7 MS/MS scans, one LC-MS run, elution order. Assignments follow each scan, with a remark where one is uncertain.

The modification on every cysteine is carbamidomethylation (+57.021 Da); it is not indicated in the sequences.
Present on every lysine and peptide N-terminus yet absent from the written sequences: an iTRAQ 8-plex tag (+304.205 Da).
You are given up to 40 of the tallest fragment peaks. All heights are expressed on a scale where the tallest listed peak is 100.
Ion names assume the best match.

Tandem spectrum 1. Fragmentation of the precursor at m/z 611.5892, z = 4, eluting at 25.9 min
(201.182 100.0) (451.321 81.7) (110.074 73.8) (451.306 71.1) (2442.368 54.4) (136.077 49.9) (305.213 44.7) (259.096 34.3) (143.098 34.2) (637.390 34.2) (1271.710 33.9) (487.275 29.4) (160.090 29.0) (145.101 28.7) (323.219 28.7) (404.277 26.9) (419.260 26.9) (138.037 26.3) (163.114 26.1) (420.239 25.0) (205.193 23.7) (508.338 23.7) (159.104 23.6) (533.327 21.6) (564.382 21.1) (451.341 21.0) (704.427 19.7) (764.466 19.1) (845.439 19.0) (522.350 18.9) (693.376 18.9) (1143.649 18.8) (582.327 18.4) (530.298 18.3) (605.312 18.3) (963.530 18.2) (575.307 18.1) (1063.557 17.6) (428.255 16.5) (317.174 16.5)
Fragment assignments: y1 +K 451.321 | y6 2+ 530.298 | b6 2+ 487.275 | b8 +VA 1143.649 | b9 +Q 1271.710 | H immonium 110.074 | whole tag 305.213
Possible identities:
#1 ARPSQEVAQLIGDHWK (90%)
Share of listed intensity explained: 24%
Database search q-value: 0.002

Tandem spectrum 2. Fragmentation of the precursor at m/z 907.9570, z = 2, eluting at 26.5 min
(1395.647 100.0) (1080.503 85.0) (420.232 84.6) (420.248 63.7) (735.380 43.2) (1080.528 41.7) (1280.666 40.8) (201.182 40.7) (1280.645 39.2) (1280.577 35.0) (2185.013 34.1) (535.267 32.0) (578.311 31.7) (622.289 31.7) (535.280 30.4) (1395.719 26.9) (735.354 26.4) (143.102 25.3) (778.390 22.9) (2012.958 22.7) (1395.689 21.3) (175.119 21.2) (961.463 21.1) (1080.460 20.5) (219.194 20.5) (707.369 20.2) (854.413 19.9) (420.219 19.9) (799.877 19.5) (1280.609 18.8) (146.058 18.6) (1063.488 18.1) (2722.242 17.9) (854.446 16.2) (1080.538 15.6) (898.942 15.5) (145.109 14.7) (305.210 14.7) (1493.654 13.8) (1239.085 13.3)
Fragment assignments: y1 +R 175.119 | y5 735.380 | y10 1280.666 | y11 +D 1395.689 | b1 +D 420.232 | b2 +D 535.267 | b3 +S 622.289 | b7 1080.538 | precursor-H2O 2+ 898.942 | whole tag 305.210
Possible identities:
#1 DDSYVVPMRSWR (50%)
#2 NDSIPEFEQFQR as its M+1 isotope (15%)
#3 something else (35%)
More than one peptide fits the precursor and some of the fragments.

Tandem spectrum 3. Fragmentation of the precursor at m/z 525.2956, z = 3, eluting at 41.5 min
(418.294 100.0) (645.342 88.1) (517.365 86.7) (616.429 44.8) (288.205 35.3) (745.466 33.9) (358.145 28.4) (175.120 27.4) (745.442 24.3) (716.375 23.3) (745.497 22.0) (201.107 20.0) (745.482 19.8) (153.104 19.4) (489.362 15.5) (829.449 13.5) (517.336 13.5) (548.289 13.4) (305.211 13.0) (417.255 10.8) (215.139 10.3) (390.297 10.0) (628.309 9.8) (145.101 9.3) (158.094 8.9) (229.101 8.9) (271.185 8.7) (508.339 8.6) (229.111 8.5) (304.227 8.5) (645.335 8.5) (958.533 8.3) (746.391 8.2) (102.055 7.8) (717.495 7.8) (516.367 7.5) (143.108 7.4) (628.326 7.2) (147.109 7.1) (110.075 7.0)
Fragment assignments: no ion series assigned
Possible identities: not identified

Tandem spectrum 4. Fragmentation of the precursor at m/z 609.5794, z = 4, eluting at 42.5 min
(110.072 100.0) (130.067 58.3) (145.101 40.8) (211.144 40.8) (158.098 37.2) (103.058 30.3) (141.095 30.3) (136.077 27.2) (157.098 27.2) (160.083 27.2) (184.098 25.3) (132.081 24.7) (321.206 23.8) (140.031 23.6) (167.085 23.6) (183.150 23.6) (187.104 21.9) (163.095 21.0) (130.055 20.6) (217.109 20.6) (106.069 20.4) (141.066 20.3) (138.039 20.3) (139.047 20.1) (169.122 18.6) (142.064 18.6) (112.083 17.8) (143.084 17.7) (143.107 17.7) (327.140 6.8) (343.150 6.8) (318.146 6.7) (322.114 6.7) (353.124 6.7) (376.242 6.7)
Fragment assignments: no ion series assigned
Possible identities: no confident match

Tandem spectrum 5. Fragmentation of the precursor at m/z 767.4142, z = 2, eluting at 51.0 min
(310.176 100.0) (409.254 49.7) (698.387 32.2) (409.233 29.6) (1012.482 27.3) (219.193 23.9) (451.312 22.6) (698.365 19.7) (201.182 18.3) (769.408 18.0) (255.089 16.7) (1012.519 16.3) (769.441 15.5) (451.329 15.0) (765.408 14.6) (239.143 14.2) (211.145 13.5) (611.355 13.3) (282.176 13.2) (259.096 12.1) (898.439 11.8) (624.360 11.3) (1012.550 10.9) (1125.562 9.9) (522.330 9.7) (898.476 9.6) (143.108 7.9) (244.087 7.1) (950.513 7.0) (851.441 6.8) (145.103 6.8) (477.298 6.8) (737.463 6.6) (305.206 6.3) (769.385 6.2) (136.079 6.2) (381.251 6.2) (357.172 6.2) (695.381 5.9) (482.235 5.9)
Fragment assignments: no ion series assigned
Possible identities: not identified

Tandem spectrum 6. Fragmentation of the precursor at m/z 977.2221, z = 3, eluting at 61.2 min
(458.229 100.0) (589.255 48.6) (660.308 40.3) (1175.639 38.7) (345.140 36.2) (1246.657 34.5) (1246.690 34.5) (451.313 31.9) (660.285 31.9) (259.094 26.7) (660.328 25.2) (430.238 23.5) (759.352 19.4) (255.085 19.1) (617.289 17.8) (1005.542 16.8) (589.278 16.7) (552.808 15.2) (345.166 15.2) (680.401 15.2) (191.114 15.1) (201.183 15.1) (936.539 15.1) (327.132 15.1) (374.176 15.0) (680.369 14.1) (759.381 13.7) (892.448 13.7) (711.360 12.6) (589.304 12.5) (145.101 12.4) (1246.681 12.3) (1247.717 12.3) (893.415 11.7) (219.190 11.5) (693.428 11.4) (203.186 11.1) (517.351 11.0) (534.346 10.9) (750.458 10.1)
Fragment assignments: no ion series assigned
Possible identities: no confident match

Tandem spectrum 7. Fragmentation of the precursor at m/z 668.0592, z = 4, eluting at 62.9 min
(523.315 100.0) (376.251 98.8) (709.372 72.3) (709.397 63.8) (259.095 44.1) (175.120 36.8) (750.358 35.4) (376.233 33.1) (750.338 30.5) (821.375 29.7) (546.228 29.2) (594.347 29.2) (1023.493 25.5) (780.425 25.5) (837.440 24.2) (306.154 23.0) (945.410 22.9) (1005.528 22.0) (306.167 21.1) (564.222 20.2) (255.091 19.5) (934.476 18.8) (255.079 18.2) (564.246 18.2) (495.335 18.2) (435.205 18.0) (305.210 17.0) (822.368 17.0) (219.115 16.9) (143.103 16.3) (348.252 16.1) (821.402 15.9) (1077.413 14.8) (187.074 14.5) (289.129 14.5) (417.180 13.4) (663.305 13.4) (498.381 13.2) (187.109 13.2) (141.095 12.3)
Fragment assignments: no ion series assigned
Possible identities: no peptide assigned

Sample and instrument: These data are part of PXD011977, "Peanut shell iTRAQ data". The sample originates from Arachis hypogaea. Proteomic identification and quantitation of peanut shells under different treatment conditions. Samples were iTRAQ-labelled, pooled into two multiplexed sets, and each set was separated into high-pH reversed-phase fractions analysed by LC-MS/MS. The proteins underwent trypsin digestion. Instrument: TripleTOF 5600.